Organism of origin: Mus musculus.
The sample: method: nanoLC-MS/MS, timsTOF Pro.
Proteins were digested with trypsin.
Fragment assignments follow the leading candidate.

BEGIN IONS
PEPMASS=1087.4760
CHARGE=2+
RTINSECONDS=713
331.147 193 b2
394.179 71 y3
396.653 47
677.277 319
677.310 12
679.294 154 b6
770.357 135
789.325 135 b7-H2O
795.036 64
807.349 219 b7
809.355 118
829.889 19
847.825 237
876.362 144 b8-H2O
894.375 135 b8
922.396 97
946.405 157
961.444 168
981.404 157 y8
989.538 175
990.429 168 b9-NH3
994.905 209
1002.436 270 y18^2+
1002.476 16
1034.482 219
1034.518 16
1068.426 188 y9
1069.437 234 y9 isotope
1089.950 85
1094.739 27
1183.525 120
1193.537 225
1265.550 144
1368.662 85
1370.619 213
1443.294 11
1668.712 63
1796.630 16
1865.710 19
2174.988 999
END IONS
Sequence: [Carbamidomethyl]-LC[Carbamidomethyl]GSGFQSIVSGC[Carbamidomethyl]QEIC[Carbamidomethyl]SK
Confidence: 0.40
Competing matches: n/a
Neutral mass: 2172.937 Da